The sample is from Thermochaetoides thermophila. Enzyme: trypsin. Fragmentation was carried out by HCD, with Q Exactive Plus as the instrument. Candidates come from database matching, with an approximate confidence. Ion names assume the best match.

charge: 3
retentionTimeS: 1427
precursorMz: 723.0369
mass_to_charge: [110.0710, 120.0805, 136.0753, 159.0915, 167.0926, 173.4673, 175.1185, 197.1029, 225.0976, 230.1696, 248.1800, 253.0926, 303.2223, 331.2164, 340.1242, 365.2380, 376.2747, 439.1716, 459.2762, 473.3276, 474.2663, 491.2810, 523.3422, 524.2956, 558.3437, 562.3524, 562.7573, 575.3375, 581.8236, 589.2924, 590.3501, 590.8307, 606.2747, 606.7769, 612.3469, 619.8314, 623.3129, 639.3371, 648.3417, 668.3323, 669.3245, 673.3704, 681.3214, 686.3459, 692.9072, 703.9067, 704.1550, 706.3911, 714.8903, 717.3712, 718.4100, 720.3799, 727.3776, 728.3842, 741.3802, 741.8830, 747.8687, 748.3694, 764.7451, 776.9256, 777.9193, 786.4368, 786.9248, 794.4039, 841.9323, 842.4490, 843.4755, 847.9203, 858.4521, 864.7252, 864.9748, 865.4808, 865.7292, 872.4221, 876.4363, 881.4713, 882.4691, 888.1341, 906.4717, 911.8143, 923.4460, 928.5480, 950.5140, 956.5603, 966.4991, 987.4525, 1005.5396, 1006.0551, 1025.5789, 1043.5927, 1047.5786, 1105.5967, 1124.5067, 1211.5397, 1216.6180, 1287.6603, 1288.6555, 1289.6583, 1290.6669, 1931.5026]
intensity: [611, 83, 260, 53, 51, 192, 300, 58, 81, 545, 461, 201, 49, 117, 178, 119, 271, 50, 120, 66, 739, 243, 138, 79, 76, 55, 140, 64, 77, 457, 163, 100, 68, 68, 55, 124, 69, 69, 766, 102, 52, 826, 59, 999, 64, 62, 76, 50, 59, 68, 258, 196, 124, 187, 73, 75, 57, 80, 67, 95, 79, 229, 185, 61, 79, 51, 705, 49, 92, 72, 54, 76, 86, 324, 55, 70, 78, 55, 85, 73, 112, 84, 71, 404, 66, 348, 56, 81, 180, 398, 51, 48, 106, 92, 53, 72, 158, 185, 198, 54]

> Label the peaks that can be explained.
ion	m/z
y1	175.12
y4	474.27
y5	589.29
y6	686.35
y7	872.42
y8	987.45
y9	1124.51
y9²⁺	562.76
y10	1211.54
y10²⁺	606.27
y13²⁺	747.87
b1	331.22
b2	459.28
b3	558.34
b4	673.37
b6	843.48
b7	956.56
b8	1043.59
b9²⁺	590.83
b10²⁺	648.34
b11²⁺	741.38
y6-H2O	668.33
y6-NH3	669.32
b8-H2O	1025.58
b9-H2O²⁺	581.82
b10-H2O²⁺	639.34
a1	303.22
int SH-CO	197.10
int SH	225.10
int HD	253.09
int SHD	340.12
int HDW	439.17
imm. H	110.07
imm. W	159.09
tag ion	230.17
y10²⁺ isotope	606.78
b11²⁺ isotope	741.88
y13²⁺ isotope	748.37

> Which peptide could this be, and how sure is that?
#1 (tmt)-TQVDIGLSHDWPN(deam)GIER (prob. 99%)

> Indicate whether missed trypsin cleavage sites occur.
Zero missed sites.

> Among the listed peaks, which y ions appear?
y1, y4, y5, y6, y7, y8, y9, y10 and y13.

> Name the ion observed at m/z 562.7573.
For m/z 562.7573, the assignment is y9²⁺: the last 9 residues (HDWPNGIER), charge 2+.

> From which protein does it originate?
Lariat debranching enzyme C-terminal domain-containing protein (CTHT_0006420, G0RYE6, Chaetomium thermophilum), residues 179 to 195.